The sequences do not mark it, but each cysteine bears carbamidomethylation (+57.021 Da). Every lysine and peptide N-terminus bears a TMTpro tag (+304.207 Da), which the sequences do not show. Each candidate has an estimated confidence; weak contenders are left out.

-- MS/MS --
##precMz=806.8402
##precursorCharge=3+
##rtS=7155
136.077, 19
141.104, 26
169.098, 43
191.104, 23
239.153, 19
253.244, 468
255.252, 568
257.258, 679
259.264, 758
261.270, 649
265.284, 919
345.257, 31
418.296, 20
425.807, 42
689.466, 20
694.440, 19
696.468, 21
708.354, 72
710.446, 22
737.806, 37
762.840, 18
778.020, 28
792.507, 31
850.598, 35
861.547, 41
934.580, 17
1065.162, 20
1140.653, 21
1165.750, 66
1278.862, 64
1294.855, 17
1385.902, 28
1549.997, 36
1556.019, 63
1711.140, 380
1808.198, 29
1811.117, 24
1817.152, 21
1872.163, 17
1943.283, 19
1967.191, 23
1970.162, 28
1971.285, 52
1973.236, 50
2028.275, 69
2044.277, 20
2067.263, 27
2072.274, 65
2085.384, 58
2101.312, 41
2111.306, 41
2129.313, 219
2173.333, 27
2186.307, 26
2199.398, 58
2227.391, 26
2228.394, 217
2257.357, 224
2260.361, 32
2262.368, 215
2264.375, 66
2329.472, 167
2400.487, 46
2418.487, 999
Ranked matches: {"LKPAFIKPYGTVTA": 0.99}
Chemical formula: C97[13C]21H191N19[15N]6O27
Calculated mass: 2417.4868 Da
Mass error: +5.0 ppm
Matched intensity: 31%
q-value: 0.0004
Peptide ends: one end was not made by the enzyme
Ion assignments:
immonium Y: 136.077
y2: 191.104
b1: 418.296
b2^2+: 425.807
y7: 708.354
b2: 850.598
b11^2+: 1065.162
y8: 1140.653
b5: 1165.750
b6: 1278.862
b7: 1711.140
b8: 1808.198
b9: 1971.285
b10: 2028.275
b11-H2O: 2111.306
b11: 2129.313
b12: 2228.394
b13: 2329.472
p: 2418.487

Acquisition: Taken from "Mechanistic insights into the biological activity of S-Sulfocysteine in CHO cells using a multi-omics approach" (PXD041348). Species sampled: Cricetulus griseus. Sample details: run type: fraction series; strain: CHO-K1 GS; material: cells; extract: tryptic peptides, high pH reversed-phase fraction; fraction: fraction 4. enzyme=trypsin. Spectrometer: timsTOF Pro.